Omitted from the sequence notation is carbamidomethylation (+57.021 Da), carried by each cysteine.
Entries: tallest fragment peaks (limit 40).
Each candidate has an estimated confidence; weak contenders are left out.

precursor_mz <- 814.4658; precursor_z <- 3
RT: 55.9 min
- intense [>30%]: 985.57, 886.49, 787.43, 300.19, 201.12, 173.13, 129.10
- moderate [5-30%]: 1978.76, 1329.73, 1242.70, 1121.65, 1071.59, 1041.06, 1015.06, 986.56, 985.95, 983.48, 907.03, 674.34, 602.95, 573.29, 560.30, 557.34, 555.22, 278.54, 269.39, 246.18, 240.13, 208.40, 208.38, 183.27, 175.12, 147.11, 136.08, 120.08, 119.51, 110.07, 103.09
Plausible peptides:
- SLVLDTKDLTIEKVVINGQEVK (high, 99%)
Modified residues: none | Molecular formula: C108H189N27O36 | Calculated mass: 2440.3789 Da | Matched intensity: 71% | Backbone bonds with an ion: 13 of 21 | Measured neutral mass: 2440.376 Da | Stretches of unproven order: S1-L2, D5-T6, K7-L9, T10-I11, K13-V14, G18-E20
Fragment annotation: 129.10 is y1-H2O | 147.11 is y1 | 173.13 is a2 | 201.12 is b2 | 246.18 is y2 | 300.19 is b3 | 557.34 is y10^2 | 560.30 is y5 | 674.34 is y6 | 787.43 is y7 | 886.49 is y8 | 907.03 is y16^2 | 985.57 is b9 | 1015.06 is y18^2 | 1071.59 is y19^2 | 1242.70 is y11

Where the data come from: This sample is of Homo sapiens origin. Sample conditions: run type: fraction series; material: kidney cortex biopsy, pooled; fraction: gel slice 11. The digesting enzyme was trypsin. Instrument used: Q Exactive HF.